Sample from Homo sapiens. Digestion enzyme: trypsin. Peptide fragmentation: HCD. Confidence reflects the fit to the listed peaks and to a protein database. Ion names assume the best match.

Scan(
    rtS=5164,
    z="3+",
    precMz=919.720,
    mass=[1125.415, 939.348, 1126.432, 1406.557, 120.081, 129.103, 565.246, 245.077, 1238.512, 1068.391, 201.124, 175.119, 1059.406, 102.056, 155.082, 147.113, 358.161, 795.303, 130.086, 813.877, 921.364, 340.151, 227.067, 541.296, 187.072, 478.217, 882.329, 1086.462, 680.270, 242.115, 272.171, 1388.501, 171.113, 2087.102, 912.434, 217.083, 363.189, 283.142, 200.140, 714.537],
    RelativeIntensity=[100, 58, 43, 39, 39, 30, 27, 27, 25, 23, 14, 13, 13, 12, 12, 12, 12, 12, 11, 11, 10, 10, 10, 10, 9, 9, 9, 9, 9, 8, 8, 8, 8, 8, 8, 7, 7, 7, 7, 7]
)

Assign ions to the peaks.
147.113 [y1 +K]; 363.189 [y3 +SE]; 478.217 [y4 +D]; 565.246 [y5 +S]; 680.270 [y6 +D]; 795.303 [y7 +D]; 882.329 [y8 +S]; 939.348 [y9 +G]; 1068.391 [y10 +E]; 1125.415 [y11 +G]; 1238.512 [y12 +L]; 245.077 [b2 +ED]; 358.161 [b3 +L]; 1406.557 [b12]; 129.103 [y1-H2O]; 130.086 [y1-NH3]; 227.067 [b2-H2O]; 340.151 [b3-H2O]; 102.056 [a1]; 217.083 [a2]; 171.113 [internal LG]; 187.072 [internal GE]

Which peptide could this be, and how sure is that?
EDLESMDKEVDDILGEGSDDSDSEK (almost certain, 99%)

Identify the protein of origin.
RNA polymerase II subunit A C-terminal domain phosphatase (CTDP1, Q9Y5B0), residues 852 to 876.